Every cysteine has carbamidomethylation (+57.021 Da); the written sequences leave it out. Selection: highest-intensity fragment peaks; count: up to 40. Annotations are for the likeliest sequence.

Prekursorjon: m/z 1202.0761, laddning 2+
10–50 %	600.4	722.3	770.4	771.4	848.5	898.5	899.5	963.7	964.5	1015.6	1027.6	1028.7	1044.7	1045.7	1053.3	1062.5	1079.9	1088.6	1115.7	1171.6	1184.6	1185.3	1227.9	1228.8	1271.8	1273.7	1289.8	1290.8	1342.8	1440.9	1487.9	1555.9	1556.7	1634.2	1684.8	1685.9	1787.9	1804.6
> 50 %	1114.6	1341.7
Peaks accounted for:
600.4  y(5)
770.4  y(7)
898.5  y(8)
1027.6  y(9)
1114.6  y(10)
1227.9  y(11)
1341.7  y(12)
1440.9  y(13)
1555.9  y(14)
1684.8  y(15)
964.5  y(17)^2+
1088.6  y(19)^2+
848.5  b(7)
963.7  b(8)
1062.5  b(9)
1289.8  b(11)
1044.7  b(9)-H2O
1045.7  b(9)-NH3
1271.8  b(11)-H2O
1487.9  b(13)-H2O
771.4  y(7) M+1
899.5  y(8) M+1
1028.7  y(9) M+1
1115.7  y(10) M+1
1290.8  b(11) M+1
1342.8  y(12) M+1
1556.7  y(14) M+1
1685.9  y(15) M+1
Assignment: NLFTGWEDVNLSEQGINEATR[Label:13C(6)15N(4)]
How sure: firm
PTMs: a heavy SILAC label on R21; Error: -0.1 ppm; Share of listed intensity explained: 78%; Backbone bonds with an ion: 12 of 20; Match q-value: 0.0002; From protein: 2,3-bisphosphoglycerate-dependent phosphoglycerate mutase (gpmA, A6QJQ5); Protein positions: 18-38

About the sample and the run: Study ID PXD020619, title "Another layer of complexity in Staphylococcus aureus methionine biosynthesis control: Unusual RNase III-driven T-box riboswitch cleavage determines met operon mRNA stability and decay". Species of origin: Staphylococcus aureus subsp. aureus str. Newman. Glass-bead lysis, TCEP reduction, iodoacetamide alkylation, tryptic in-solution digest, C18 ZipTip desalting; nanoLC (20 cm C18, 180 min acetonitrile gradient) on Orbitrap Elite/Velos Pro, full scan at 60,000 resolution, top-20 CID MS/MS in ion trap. Sample conditions: strain: Newman; material: cells; medium: chemically defined medium without methionine; treatment: methionine addition after methionine deprivation; dose: 10 mM methionine. The proteins had been digested by trypsin. Fragment masses are of low resolution, good to about 0.5 m/z.